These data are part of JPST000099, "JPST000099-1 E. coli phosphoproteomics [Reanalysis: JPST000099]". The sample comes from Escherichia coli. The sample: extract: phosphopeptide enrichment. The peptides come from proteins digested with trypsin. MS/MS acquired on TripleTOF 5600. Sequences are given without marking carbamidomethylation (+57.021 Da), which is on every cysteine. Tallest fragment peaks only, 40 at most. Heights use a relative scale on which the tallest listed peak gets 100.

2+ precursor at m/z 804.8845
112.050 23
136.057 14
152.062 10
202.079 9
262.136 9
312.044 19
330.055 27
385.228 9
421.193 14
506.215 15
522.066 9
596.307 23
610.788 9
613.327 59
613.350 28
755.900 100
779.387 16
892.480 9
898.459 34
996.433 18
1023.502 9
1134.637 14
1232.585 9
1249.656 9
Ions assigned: 262.136 (y2 +DK), 506.215 (y4 +ED), 996.433 (y8), 613.327 (b5), 1232.585 (b10), 898.459 (y8-H3PO4), 596.307 (b5-NH3), 779.387 (b7-H3PO4), 892.480 (b8-H3PO4), 1134.637 (b10-H3PO4), 1249.656 (b11-H3PO4), 755.900 (prec-H3PO4^2+)
Peptide: RVEIDPS(ph)LLEDDK
Match confidence: probable, 90%
Calculated mass: 1607.7444 Da
Precursor error: +6.3 ppm
Matched intensity: 64%
Bond coverage: 4 of 12
Species: Escherichia coli
Stretches of unproven order: R1-D5, P6-L9, D12-K13